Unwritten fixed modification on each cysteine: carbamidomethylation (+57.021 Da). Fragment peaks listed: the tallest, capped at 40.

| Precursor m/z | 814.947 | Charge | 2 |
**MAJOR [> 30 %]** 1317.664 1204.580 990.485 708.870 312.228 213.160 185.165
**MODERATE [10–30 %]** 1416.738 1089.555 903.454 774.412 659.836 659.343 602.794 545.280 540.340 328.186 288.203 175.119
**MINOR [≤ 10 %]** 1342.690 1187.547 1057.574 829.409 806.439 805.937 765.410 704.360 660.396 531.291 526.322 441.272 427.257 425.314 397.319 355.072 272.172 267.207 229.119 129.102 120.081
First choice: VIVIDVSEDKNELR (99%)
Modified residues: none; Molecular formula: C70H121N19O25; Calculated monoisotopic mass: 1627.8781 Da; Explained intensity: 86%; Bond coverage: 11 of 13; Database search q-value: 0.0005; Source protein: Peptide deformylase (def-1, Q2T2B2); Residues: 70-83; Residues the ladder does not order: D9-K10, N11-E12
Peak annotations: y1 +R = 175.119; y2 +L = 288.203; y4 +NE = 531.291; y6 +DK = 774.412; y7 +E = 903.454; y8 +S = 990.485; y9 +V = 1089.555; y9++ = 545.280; y10 +D = 1204.580; y10++ = 602.794; y11 +I = 1317.664; y12 +V = 1416.738; y12++ = 708.870; y13++ +I = 765.410; b2 +VI = 213.160; b3 +V = 312.228; b4 +I = 425.314; b5 +D = 540.340; y10-NH3 = 1187.547; a2 = 185.165; a4 = 397.319; precursor-H2O++ = 805.937; precursor-NH3++ = 806.439; internal ID = 229.119; internal VID = 328.186; internal VIDV = 427.257; internal IVID = 441.272

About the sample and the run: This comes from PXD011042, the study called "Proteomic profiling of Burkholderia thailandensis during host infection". The study's record names Homo sapiens and Burkholderia thailandensis. The sample: extract: total lysate (input); fraction: gel band 9. The protein sample was treated with trypsin for digestion. What were the spectra measured on? Q Exactive.